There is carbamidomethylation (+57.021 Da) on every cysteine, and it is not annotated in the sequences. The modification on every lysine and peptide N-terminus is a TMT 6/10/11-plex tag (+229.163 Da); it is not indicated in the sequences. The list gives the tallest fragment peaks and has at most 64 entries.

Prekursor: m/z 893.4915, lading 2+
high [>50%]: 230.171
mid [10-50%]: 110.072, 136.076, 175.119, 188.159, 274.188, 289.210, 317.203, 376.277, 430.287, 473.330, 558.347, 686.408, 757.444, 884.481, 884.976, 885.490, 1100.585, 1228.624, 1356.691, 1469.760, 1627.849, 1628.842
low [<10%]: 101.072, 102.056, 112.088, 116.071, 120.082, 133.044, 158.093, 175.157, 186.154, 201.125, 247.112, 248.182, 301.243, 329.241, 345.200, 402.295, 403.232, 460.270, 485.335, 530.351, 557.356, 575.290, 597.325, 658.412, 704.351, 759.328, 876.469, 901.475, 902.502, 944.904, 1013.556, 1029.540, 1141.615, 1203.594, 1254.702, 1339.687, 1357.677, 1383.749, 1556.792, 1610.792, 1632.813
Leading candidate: SLQQAQQQLEEVR - 99%
Modifications: only the fixed ones | Formula: C72[13C]4H129N22[15N]O26 | Share of listed intensity explained: 56% | Bond coverage: 12 of 12 | Species: Homo sapiens | Order not shown by the fragments: none
Fragment ions:
ion	m/z
Q immonium	101.07
E immonium	102.06
R-NH3 immonium	112.09
y1-NH3	158.09
y1	175.12
tag ion	230.17
y2	274.19
a1	289.21
b1	317.20
a2	402.30
y3	403.23
b2	430.29
a3	530.35
b3	558.35
a4	658.41
b4	686.41
b5	757.44
precursor-H2O 2+	884.48
precursor-NH3 2+	884.98
y7	901.48
b7	1013.56
y8	1029.54
y9	1100.59
b8	1141.62
y10	1228.62
b9	1254.70
y11	1356.69
b10	1383.75
y12	1469.76

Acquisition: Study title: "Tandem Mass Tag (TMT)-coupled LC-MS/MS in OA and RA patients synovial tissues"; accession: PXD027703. Organism: Homo sapiens. Synovial tissue lysed in SDT buffer (SDS, Tris, DTT), trypsin digestion, TMT labelling, high pH reversed-phase fractionation into fractions, LC-MS/MS on Q Exactive. Enzyme: trypsin. Mass spectrometer Q Exactive, fragmentation HCD.